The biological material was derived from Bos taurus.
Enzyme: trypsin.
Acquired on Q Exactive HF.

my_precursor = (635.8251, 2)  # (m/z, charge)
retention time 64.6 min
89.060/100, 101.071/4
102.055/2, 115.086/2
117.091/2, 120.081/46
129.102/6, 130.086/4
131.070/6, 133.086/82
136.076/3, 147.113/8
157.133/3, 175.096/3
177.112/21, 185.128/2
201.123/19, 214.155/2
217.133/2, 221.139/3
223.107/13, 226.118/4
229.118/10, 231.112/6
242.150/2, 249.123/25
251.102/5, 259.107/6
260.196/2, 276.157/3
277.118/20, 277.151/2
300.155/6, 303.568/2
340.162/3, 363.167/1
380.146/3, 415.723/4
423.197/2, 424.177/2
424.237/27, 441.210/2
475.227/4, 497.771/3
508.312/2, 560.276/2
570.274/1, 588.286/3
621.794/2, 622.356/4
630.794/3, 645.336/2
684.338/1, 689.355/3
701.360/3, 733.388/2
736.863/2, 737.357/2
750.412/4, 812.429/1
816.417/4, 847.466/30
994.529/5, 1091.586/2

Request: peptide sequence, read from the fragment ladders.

The neutral mass of the precursor (m/z 635.8251, 2+) is 1269.636 Da.

y series read C-terminus first; origin at water plus a proton (19.018):
y1 147.113: +128.095 = K
y2 260.196: +113.083 = L/I
y4 508.312: +248.116 = a gap (could be F + T, in either order)
y5 622.356: +114.044 = N
y6 750.412: +128.056 = Q
y7 847.466: +97.054 = P
y8 994.529: +147.063 = F
Last y ion to whole peptide (MH+): 276.11 = a gap (could be E + F, in either order)

Reading, N- to C-terminus: [276.11 Da]FPQN[248.116 Da]LK (unresolved stretches are given as masses). Leu and Ile weigh the same, so both are written L.

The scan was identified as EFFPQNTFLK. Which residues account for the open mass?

The gap of 276.11 is EF, calculated 276.111.
The gap of 248.116 is TF, calculated 248.116.
Its calculated mass is 1269.639 Da, and the precursor gives 1269.636.

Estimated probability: 0.99
Fragment ions: 101.071: Imm-Q | 102.055: a1 | 120.081: Imm-F | 129.102: y1-H2O | 130.086: y1-NH3 | 147.113: y1 | 249.123: a2 | 259.107: b2-H2O | 260.196: y2 | 277.118: b2 | 340.162: int(PQN) | 363.167: int(NTF) | 415.723: y7-NH3^2 | 424.237: y7^2 | 441.210: int(PQNT) | 497.771: y8^2 | 508.312: y4 | 622.356: y5 | 701.360: int(PQNTFL) | 733.388: y6-NH3 | 750.412: y6 | 847.466: y7 | 994.529: y8